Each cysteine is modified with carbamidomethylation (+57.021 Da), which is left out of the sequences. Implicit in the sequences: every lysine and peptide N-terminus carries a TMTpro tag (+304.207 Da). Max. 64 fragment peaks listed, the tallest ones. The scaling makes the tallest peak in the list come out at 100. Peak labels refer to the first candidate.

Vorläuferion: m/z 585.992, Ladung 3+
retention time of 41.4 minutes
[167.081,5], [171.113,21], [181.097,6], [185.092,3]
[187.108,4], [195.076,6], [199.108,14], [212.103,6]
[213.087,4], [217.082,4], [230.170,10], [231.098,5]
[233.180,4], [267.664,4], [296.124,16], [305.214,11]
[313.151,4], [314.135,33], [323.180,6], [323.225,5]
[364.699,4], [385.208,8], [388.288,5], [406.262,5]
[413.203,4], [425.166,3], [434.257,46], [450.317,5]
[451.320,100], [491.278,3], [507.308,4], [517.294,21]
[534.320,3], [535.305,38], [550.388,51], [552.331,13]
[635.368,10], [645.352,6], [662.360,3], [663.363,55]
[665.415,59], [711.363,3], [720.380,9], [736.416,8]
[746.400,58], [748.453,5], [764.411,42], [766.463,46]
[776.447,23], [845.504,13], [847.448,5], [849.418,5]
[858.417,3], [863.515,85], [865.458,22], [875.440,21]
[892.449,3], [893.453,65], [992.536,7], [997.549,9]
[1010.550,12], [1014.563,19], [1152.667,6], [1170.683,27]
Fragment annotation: y1 +K = 451.320, y2 +V = 550.388, y3 +D = 665.415, y4 +T = 766.463, y5 +P = 863.515, b1 +E = 434.257, b2 +T = 535.305, b3 +Q = 663.363, b4 +T = 764.411, b5 +E = 893.453, y4-H2O = 748.453, y5-H2O = 845.504, b2-H2O = 517.294, b3-H2O = 645.352, b4-H2O = 746.400, b5-H2O = 875.440, a1 = 406.262, a2 = 507.308, a3 = 635.368, a4 = 736.416, a5 = 865.458, int PT-CO = 171.113, int PT-H2O = 181.097, int PT = 199.108, int TE-H2O = 213.087, int TD = 217.082, int TE = 231.098, int PTD-H2O = 296.124, int PTD = 314.135, int PTDV = 413.203, whole tag = 305.214
Best hit: ETQTEPTDVK (0.99)
Elemental formula: C63[13C]14H128N14[15N]4O27
Share of listed intensity explained: 79%
Cleavages seen: 9 of 9
Measured neutral mass: 1754.954 Da

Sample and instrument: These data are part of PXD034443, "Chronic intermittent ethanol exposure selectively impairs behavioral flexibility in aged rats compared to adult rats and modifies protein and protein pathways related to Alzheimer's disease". Taxonomy: Rattus norvegicus. Experimental condition: material: hippocampus; time: young adult (8 weeks old at start); tmt mix: ethanol gavage and water gavage rats; fraction: 12. Enzymatic digestion was performed using trypsin. The instrument used was Q Exactive HF.